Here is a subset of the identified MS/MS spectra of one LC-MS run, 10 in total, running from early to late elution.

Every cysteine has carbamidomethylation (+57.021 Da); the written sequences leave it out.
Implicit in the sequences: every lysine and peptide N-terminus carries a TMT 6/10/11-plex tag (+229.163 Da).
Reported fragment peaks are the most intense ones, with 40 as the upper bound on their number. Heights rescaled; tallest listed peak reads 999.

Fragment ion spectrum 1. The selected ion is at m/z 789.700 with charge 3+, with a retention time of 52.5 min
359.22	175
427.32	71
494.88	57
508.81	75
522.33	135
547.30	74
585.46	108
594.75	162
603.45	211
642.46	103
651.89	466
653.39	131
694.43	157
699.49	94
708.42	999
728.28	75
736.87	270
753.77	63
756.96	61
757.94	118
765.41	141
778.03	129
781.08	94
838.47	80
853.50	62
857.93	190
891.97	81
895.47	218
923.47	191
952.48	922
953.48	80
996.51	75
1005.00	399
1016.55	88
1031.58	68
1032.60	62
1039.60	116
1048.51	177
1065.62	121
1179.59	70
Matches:
* HSMGPGGYGDNLGGGQMYSPR	99%
Elemental formula: C97[13C]4H152N29[15N]O32S2
Bonds covered: 12 of 20
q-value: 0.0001
Neutral mass: 2366.078 Da
Matched peaks:
359.22	175	y3
427.32	71	b7 2+
494.88	57	?
508.81	75	b8 2+
522.33	135	y4
547.30	74	?
585.46	108	b3
594.75	162	b10 2+
603.45	211	?
642.46	103	b4
651.89	466	b11 2+
653.39	131	y5
694.43	157	?
699.49	94	b12-H2O 2+
708.42	999	b12 2+
728.28	75	?
736.87	270	b13 2+
753.77	63	?
756.96	61	?
757.94	118	y14 2+
765.41	141	b14 2+
778.03	129	?
781.08	94	?
838.47	80	y7
853.50	62	b7
857.93	190	b16 2+
891.97	81	y18 2+
895.47	218	y8
923.47	191	b17 2+
952.48	922	y9
953.48	80	y9 iso1
996.51	75	?
1005.00	399	b18 2+
1016.55	88	b8
1031.58	68	?
1032.60	62	?
1039.60	116	b19-H2O 2+
1048.51	177	b19 2+ or y10-NH3
1065.62	121	y10
1179.59	70	y11

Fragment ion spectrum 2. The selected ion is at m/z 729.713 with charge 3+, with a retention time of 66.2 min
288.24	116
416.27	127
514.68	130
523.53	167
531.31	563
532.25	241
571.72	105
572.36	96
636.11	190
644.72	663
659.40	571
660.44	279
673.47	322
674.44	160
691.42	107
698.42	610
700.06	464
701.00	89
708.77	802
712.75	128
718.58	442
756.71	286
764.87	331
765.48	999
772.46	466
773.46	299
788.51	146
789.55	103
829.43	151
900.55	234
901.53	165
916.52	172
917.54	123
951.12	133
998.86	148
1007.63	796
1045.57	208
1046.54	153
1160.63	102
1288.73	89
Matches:
* TQTLDQENQQLQDQLR	99%
Elemental formula: C87[13C]4H152N27[15N]O34
Bonds covered: 11 of 15
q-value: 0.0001
Neutral mass: 2186.117 Da
Matched peaks:
288.24	116	y2
416.27	127	y3
514.68	130	y8 2+
523.53	167	b7 2+
531.31	563	y4
532.25	241	y4 iso1
571.72	105	?
572.36	96	?
636.11	190	?
644.72	663	b9 2+
659.40	571	y5
660.44	279	y5 iso1
673.47	322	b4
674.44	160	b4 iso1
691.42	107	y11-H2O 2+
698.42	610	?
700.06	464	?
701.00	89	?
708.77	802	b10 2+
712.75	128	?
718.58	442	?
756.71	286	?
764.87	331	b11 2+
765.48	999	?
772.46	466	y6
773.46	299	y6 iso1
788.51	146	b5
789.55	103	?
829.43	151	?
900.55	234	y7
901.53	165	y7 iso1
916.52	172	b6
917.54	123	b6 iso1
951.12	133	?
998.86	148	?
1007.63	796	?
1045.57	208	b7
1046.54	153	b7 iso1
1160.63	102	?
1288.73	89	?

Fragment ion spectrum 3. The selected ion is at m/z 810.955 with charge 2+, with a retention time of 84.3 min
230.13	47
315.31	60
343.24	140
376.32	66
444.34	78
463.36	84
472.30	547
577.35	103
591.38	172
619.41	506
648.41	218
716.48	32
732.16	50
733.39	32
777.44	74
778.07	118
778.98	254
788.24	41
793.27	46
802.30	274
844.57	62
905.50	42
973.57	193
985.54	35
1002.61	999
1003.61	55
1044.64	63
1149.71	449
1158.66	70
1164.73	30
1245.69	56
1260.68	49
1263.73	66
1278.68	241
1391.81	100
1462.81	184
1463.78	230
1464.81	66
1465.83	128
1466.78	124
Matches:
* LEFPQEANSK	99%
Elemental formula: C67[13C]8H119N15[15N]2O22
Bonds covered: 9 of 9
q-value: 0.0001
Neutral mass: 1619.895 Da
Matched peaks:
230.13	47	?
315.31	60	a1
343.24	140	b1
376.32	66	y1
444.34	78	a2
463.36	84	y2
472.30	547	b2
577.35	103	y3
591.38	172	a3
619.41	506	b3
648.41	218	y4
716.48	32	b4
732.16	50	?
733.39	32	?
777.44	74	y5
778.07	118	?
778.98	254	?
788.24	41	?
793.27	46	?
802.30	274	precursor-H2O 2+
844.57	62	b5
905.50	42	y6
973.57	193	b6
985.54	35	y7-NH3
1002.61	999	y7
1003.61	55	y7 iso1
1044.64	63	b7
1149.71	449	y8
1158.66	70	b8
1164.73	30	?
1245.69	56	b9
1260.68	49	y9-H2O
1263.73	66	?
1278.68	241	y9
1391.81	100	?
1462.81	184	?
1463.78	230	?
1464.81	66	?
1465.83	128	?
1466.78	124	?

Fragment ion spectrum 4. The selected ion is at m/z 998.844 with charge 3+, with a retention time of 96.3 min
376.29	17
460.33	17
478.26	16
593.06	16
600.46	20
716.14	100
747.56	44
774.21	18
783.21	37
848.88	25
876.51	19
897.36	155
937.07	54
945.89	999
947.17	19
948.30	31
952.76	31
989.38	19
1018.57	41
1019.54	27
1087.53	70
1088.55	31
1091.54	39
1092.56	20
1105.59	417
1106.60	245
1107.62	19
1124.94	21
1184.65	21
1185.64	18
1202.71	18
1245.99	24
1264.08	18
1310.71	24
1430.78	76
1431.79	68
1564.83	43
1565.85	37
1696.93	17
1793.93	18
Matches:
* SLAVCEESPPPPAPEISQENQEK	90%
Elemental formula: C123[13C]8H210N30[15N]2O45S
Bonds covered: 10 of 22
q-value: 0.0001
Neutral mass: 2993.510 Da
Matched peaks:
376.29	17	y1
460.33	17	?
478.26	16	?
593.06	16	?
600.46	20	b4
716.14	100	y10 2+
747.56	44	?
774.21	18	?
783.21	37	b13 2+
848.88	25	?
876.51	19	y5
897.36	155	y14 2+
937.07	54	?
945.89	999	y15 2+
947.17	19	?
948.30	31	?
952.76	31	b16 2+
989.38	19	?
1018.57	41	b7
1019.54	27	b7 iso1
1087.53	70	b8-H2O
1088.55	31	b8-H2O iso1
1091.54	39	y7
1092.56	20	y7 iso1
1105.59	417	b8
1106.60	245	b8 iso1
1107.62	19	?
1124.94	21	b19 2+
1184.65	21	b9-H2O
1185.64	18	b9-H2O iso1
1202.71	18	b9
1245.99	24	b21 2+
1264.08	18	?
1310.71	24	?
1430.78	76	y10
1431.79	68	y10 iso1
1564.83	43	b13
1565.85	37	b13 iso1
1696.93	17	?
1793.93	18	?

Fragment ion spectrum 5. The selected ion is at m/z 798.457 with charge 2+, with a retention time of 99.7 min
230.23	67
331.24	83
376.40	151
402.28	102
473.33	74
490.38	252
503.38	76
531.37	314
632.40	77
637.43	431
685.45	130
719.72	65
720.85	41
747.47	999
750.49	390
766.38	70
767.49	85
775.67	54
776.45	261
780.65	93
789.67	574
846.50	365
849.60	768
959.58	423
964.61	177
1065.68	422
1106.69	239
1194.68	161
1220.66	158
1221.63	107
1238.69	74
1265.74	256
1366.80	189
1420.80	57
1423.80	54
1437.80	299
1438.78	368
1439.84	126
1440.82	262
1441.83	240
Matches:
* TAETDVLFNK	99%
Elemental formula: C66[13C]8H120N14[15N]2O22
Bonds covered: 9 of 9
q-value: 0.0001
Neutral mass: 1594.899 Da
Matched peaks:
230.23	67	?
331.24	83	b1
376.40	151	y1
402.28	102	b2
473.33	74	y2-NH3
490.38	252	y2
503.38	76	a3
531.37	314	b3
632.40	77	b4
637.43	431	y3
685.45	130	?
719.72	65	?
720.85	41	?
747.47	999	b5
750.49	390	y4
766.38	70	?
767.49	85	?
775.67	54	?
776.45	261	?
780.65	93	?
789.67	574	precursor-H2O 2+
846.50	365	b6
849.60	768	y5
959.58	423	b7
964.61	177	y6
1065.68	422	y7
1106.69	239	b8
1194.68	161	y8
1220.66	158	b9
1221.63	107	b9 iso1
1238.69	74	?
1265.74	256	y9
1366.80	189	?
1420.80	57	?
1423.80	54	?
1437.80	299	?
1438.78	368	?
1439.84	126	?
1440.82	262	?
1441.83	240	?

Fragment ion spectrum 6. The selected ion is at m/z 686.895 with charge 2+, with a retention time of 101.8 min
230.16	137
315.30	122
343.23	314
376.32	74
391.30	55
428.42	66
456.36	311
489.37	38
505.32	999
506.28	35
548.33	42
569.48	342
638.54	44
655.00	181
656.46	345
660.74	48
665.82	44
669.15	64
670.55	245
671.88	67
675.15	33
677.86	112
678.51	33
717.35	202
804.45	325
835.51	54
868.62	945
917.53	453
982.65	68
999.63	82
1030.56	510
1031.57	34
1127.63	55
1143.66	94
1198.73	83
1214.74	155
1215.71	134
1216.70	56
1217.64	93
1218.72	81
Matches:
* LILSPDMQAR	99%
Elemental formula: C57[13C]4H106N15[15N]O17S
Bonds covered: 8 of 9
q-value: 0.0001
Neutral mass: 1371.775 Da
Matched peaks:
230.16	137	?
315.30	122	a1
343.23	314	b1
376.32	74	?
391.30	55	?
428.42	66	a2
456.36	311	b2
489.37	38	?
505.32	999	y4
506.28	35	y4 iso1
548.33	42	?
569.48	342	b3
638.54	44	b4-H2O
655.00	181	?
656.46	345	b4
660.74	48	?
665.82	44	?
669.15	64	?
670.55	245	?
671.88	67	?
675.15	33	?
677.86	112	precursor-H2O 2+
678.51	33	?
717.35	202	y6
804.45	325	y7
835.51	54	?
868.62	945	b6
917.53	453	y8
982.65	68	b7-NH3
999.63	82	b7
1030.56	510	y9
1031.57	34	y9 iso1
1127.63	55	b8
1143.66	94	?
1198.73	83	b9
1214.74	155	?
1215.71	134	?
1216.70	56	?
1217.64	93	?
1218.72	81	?

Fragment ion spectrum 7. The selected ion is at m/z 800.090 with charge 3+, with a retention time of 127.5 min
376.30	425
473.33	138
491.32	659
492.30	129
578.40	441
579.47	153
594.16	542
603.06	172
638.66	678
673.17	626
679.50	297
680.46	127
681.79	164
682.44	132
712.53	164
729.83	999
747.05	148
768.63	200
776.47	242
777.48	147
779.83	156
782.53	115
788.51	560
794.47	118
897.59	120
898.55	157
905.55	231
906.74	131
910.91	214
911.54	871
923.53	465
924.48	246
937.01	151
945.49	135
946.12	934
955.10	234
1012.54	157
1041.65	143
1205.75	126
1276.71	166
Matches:
* LGAGALNAGSYASLEDTSDK	90%
Elemental formula: C97[13C]8H170N24[15N]2O37
Bonds covered: 11 of 19
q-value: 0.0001
Neutral mass: 2397.248 Da
Matched peaks:
376.30	425	y1
473.33	138	y2-H2O
491.32	659	y2
492.30	129	y2 iso1
578.40	441	y3
579.47	153	y3 iso1
594.16	542	b11-H2O 2+
603.06	172	b11 2+
638.66	678	b12 2+
673.17	626	b13-H2O 2+
679.50	297	y4 or y10 2+
680.46	127	?
681.79	164	b13 2+
682.44	132	?
712.53	164	b6
729.83	999	?
747.05	148	?
768.63	200	?
776.47	242	y5-H2O
777.48	147	?
779.83	156	?
782.53	115	?
788.51	560	?
794.47	118	y5
897.59	120	b8
898.55	157	?
905.55	231	y6-H2O
906.74	131	y6-H2O iso1
910.91	214	b17 2+
911.54	871	?
923.53	465	y6
924.48	246	y6 iso1
937.01	151	?
945.49	135	b18-H2O 2+
946.12	934	?
955.10	234	?
1012.54	157	?
1041.65	143	b10
1205.75	126	?
1276.71	166	?

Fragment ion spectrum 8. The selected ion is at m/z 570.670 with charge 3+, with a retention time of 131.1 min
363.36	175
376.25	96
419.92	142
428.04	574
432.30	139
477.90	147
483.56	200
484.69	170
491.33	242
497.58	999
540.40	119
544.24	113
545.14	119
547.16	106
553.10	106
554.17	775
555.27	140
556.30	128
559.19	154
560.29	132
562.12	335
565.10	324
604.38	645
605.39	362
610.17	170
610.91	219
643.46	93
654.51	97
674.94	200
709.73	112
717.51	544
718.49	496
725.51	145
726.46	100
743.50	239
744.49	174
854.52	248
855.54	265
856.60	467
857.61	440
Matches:
* AMPITLHLLQSTR	99%
Elemental formula: C73[13C]4H133N20[15N]O20S
Bonds covered: 7 of 12
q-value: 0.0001
Neutral mass: 1708.988 Da
Matched peaks:
363.36	175	y3
376.25	96	?
419.92	142	?
428.04	574	y7 2+
432.30	139	b2
477.90	147	?
483.56	200	?
484.69	170	?
491.33	242	y4
497.58	999	b7 2+
540.40	119	?
544.24	113	?
545.14	119	?
547.16	106	?
553.10	106	?
554.17	775	b8 2+
555.27	140	?
556.30	128	?
559.19	154	?
560.29	132	?
562.12	335	?
565.10	324	precursor-H2O 3+
604.38	645	y5
605.39	362	?
610.17	170	?
610.91	219	?
643.46	93	?
654.51	97	?
674.94	200	?
709.73	112	?
717.51	544	y6
718.49	496	?
725.51	145	b5-H2O
726.46	100	?
743.50	239	b5
744.49	174	?
854.52	248	y7
855.54	265	?
856.60	467	b6
857.61	440	?

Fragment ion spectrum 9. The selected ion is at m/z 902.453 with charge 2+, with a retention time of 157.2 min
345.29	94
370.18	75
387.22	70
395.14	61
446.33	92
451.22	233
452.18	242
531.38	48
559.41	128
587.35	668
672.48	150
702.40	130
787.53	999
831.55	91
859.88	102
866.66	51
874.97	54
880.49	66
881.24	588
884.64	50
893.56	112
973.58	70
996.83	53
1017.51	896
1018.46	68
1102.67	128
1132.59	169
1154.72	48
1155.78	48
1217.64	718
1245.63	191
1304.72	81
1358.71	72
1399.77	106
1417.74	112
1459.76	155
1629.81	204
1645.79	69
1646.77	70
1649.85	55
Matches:
* DTILDWEDSLPDR	99%
Elemental formula: C76[13C]4H123N18[15N]O28
Bonds covered: 11 of 12
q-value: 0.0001
Neutral mass: 1802.891 Da
Matched peaks:
345.29	94	b1
370.18	75	y3-NH3
387.22	70	y3
395.14	61	?
446.33	92	b2
451.22	233	?
452.18	242	?
531.38	48	a3
559.41	128	b3
587.35	668	y5
672.48	150	b4
702.40	130	y6
787.53	999	b5
831.55	91	y7
859.88	102	?
866.66	51	?
874.97	54	?
880.49	66	?
881.24	588	?
884.64	50	?
893.56	112	precursor-H2O 2+
973.58	70	b6
996.83	53	?
1017.51	896	y8
1018.46	68	y8 iso1
1102.67	128	b7
1132.59	169	y9
1154.72	48	?
1155.78	48	?
1217.64	718	b8
1245.63	191	y10
1304.72	81	b9
1358.71	72	y11
1399.77	106	b10-H2O
1417.74	112	b10
1459.76	155	y12
1629.81	204	b12
1645.79	69	?
1646.77	70	?
1649.85	55	?

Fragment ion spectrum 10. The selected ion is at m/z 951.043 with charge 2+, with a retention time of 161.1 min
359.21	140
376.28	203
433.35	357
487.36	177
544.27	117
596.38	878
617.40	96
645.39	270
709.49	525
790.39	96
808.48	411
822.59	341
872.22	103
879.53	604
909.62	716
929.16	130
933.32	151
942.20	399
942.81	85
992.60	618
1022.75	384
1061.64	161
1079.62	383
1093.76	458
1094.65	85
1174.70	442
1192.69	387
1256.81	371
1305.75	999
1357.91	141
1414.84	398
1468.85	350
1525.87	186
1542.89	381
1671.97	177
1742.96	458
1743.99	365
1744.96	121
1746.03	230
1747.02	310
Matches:
* EQGTYALSLIYGK	99%
Elemental formula: C82[13C]8H143N17[15N]2O25
Bonds covered: 12 of 12
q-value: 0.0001
Neutral mass: 1900.071 Da
Matched peaks:
359.21	140	b1
376.28	203	y1
433.35	357	y2
487.36	177	b2
544.27	117	b3
596.38	878	y3
617.40	96	a4
645.39	270	b4
709.49	525	y4
790.39	96	b5-H2O
808.48	411	b5
822.59	341	y5
872.22	103	?
879.53	604	b6
909.62	716	y6
929.16	130	?
933.32	151	?
942.20	399	precursor-H2O 2+
942.81	85	?
992.60	618	b7
1022.75	384	y7
1061.64	161	b8-H2O
1079.62	383	b8
1093.76	458	y8
1094.65	85	y8 iso1
1174.70	442	b9-H2O
1192.69	387	b9
1256.81	371	y9
1305.75	999	b10
1357.91	141	y10
1414.84	398	y11
1468.85	350	b11
1525.87	186	b12
1542.89	381	y12
1671.97	177	?
1742.96	458	?
1743.99	365	?
1744.96	121	?
1746.03	230	?
1747.02	310	?

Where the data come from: Sample: Homo sapiens. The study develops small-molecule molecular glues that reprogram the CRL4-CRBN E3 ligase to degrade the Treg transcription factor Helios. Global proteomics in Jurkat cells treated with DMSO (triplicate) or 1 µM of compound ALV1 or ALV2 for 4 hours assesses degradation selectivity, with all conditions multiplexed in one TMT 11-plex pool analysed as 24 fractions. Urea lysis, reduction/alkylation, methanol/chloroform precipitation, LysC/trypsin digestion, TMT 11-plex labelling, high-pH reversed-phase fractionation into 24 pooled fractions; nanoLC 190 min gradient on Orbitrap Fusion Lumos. Sample details: run type: fraction series; strain: Jurkat; material: cells; health: T-cell acute lymphoblastic leukemia cell line; time: 4 hours; tmt channels: vehicle (DMSO) x3, ALV1 1 µM, ALV2 1 µM; fraction: 8. The protein sample was treated with trypsin for digestion. The peptide ions were fragmented by CID; the mass spectrometer was Orbitrap Fusion Lumos. Fragment masses are of low resolution, good to about 0.5 m/z.